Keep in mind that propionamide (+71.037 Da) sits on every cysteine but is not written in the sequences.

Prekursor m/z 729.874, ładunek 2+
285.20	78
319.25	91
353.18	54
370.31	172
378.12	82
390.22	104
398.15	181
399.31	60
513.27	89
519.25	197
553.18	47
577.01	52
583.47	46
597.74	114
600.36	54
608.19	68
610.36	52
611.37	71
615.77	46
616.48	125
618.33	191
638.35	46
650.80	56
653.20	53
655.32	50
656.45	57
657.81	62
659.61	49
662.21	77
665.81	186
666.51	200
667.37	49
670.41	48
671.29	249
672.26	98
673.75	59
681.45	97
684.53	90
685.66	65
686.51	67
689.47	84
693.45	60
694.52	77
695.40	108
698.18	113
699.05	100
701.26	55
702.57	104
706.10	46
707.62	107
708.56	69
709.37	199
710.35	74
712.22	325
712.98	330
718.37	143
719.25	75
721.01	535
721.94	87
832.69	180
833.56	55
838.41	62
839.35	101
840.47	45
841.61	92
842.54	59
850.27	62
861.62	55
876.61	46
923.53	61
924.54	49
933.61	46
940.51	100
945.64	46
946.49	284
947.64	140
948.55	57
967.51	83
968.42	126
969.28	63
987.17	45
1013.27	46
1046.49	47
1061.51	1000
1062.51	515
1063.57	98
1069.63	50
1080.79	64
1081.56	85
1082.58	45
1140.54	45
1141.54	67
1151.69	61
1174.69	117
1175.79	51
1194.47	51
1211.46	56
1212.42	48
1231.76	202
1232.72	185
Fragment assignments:
b4	285.20
y3	319.25
a5	370.31
y4	390.22
b5	398.15
b5 isotope	399.31
b6	513.27
y5	519.25
y6-H2O	600.36
b7-NH3	610.36
y12++	616.48
y6	618.33
y13++	665.81
b8-NH3	709.37
b8-NH3 isotope	710.35
parent-H2O++	721.01
y8	832.69
y8 isotope	833.56
b10-NH3	923.53
b10	940.51
y9	946.49
y9 isotope	947.64
y10	1061.51
y10 isotope	1062.51
b11	1069.63
b12	1140.54
y11	1174.69
y11 isotope	1175.79
b13-NH3	1194.47
b13	1211.46
b13 isotope	1212.42
y12	1231.76
y12 isotope	1232.72
Sequences that fit:
- AGVGIDNVDVEAATK	firm
PTMs: none
Elemental formula: C61H103N17O24
Matched intensity: 50%
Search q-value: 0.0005
Neutral mass: 1457.733 Da
Order not fixed by the main ion series: A1-G2, V8-D9, T14-K15

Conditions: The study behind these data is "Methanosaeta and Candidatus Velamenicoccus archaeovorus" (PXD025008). The sample: run type: fraction series; organism: Methanosaeta and Candidatus Velamenicoccus archaeovorus (enrichment culture); material: cells; medium: methanogenic medium with limonene as carbon source; fraction: gel slice 01. Digestion protease: trypsin. Recorded with CID fragmentation (instrument: LTQ Orbitrap Velos). Fragments were measured at unit resolution, so match them within 0.5 m/z.